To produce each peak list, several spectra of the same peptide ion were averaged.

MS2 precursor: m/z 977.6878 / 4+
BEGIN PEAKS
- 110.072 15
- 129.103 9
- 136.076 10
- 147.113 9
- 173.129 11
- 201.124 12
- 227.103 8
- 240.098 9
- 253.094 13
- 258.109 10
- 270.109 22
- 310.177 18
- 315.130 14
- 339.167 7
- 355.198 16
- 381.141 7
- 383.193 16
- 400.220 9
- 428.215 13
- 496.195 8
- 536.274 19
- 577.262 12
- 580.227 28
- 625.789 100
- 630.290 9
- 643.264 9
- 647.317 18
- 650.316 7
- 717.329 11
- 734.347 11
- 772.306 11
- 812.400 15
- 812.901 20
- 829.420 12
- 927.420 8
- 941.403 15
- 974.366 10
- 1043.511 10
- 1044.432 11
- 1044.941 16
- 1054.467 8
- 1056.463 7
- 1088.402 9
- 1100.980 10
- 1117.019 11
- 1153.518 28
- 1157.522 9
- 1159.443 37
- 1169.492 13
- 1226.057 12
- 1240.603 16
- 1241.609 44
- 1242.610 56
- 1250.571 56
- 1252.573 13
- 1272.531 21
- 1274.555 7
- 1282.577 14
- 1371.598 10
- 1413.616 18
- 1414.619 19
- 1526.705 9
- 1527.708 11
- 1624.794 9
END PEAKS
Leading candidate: HDGWFESDNAIVTNC(cam)FGHIIESQPPENYNPEYK
Certainty: high, 99%
Next best: none close
Calculated mass: 3906.7220 Da; Backbone bonds with an ion: 20 of 32; Order taken from the database: H1-D2, G3-W4, S7-D8, T13-H18, E21-Q23, N27-Y28, P30-E31
Peak assignments:
BEGIN PEAKS
- 110.072 15 = immonium H
- 129.103 9 = y1-H2O
- 136.076 10 = immonium Y
- 147.113 9 = y1
- 173.129 11 = int(VT-CO)
- 201.124 12 = int(VT)
- 227.103 8 = int(PE)
- 240.098 9 = unknown
- 253.094 13 = b2
- 258.109 10 = unknown
- 270.109 22 = unknown
- 310.177 18 = y2
- 315.130 14 = unknown
- 339.167 7 = unknown
- 355.198 16 = unknown
- 381.141 7 = unknown
- 383.193 16 = unknown
- 400.220 9 = unknown
- 428.215 13 = unknown
- 496.195 8 = b4
- 536.274 19 = y4
- 577.262 12 = y9^2+
- 580.227 28 = b10^2+
- 625.789 100 = y10^2+
- 630.290 9 = unknown
- 643.264 9 = b5
- 647.317 18 = unknown
- 650.316 7 = y5
- 717.329 11 = unknown
- 734.347 11 = unknown
- 772.306 11 = b6
- 812.400 15 = unknown
- 812.901 20 = unknown
- 829.420 12 = unknown
- 927.420 8 = y7
- 941.403 15 = unknown
- 974.366 10 = b8
- 1043.511 10 = unknown
- 1044.432 11 = b18^2+
- 1044.941 16 = b18^2+ isotope
- 1054.467 8 = unknown
- 1056.463 7 = y8
- 1088.402 9 = b9
- 1100.980 10 = b19^2+
- 1117.019 11 = unknown
- 1153.518 28 = y9
- 1157.522 9 = b20^2+
- 1159.443 37 = b10
- 1169.492 13 = unknown
- 1226.057 12 = unknown
- 1240.603 16 = unknown
- 1241.609 44 = unknown
- 1242.610 56 = unknown
- 1250.571 56 = y10
- 1252.573 13 = unknown
- 1272.531 21 = b11
- 1274.555 7 = unknown
- 1282.577 14 = unknown
- 1371.598 10 = b12
- 1413.616 18 = unknown
- 1414.619 19 = unknown
- 1526.705 9 = unknown
- 1527.708 11 = unknown
- 1624.794 9 = unknown
END PEAKS

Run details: Material from Escherichia coli was analysed. MS/MS fragmentation: HCD.